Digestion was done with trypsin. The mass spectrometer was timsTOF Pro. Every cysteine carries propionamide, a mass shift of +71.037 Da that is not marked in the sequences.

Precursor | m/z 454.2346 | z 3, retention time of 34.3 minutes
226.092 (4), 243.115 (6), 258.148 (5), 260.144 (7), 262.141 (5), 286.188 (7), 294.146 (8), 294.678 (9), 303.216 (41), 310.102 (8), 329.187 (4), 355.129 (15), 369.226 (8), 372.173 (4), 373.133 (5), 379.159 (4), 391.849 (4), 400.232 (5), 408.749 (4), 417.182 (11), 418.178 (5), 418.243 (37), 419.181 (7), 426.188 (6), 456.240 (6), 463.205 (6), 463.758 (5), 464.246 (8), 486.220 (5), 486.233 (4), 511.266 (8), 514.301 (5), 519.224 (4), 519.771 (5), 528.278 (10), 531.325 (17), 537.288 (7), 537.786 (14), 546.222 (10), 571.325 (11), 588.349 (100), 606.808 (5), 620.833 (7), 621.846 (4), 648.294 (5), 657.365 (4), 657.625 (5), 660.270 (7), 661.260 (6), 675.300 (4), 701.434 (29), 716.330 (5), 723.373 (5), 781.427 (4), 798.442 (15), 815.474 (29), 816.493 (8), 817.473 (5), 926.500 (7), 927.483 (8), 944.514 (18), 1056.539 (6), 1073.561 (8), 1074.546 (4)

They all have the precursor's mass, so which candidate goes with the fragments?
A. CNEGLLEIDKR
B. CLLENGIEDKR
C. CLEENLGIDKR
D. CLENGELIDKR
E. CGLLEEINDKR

C (CLEENLGIDKR). b and y ions with a match: 3 for A, 4 for B, 13 for C, 7 for D and 3 for E.

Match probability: 0.99
Peaks accounted for: 260.144 is a2, 286.188 is y2-NH3, 294.678 is y5++, 303.216 is y2, 400.232 is y3-H2O, 417.182 is b3, 418.243 is y3, 463.758 is y8-H2O++, 464.246 is y8-NH3++, 486.220 is internal LEEN, 514.301 is y4-NH3, 528.278 is y9-H2O++, 531.325 is y4, 537.288 is y9++, 546.222 is b4, 571.325 is y5-NH3, 588.349 is y5, 660.270 is b5, 701.434 is y6, 798.442 is y7-NH3, 815.474 is y7, 926.500 is y8-H2O, 927.483 is y8-NH3, 944.514 is y8, 1056.539 is y9-NH3, 1073.561 is y9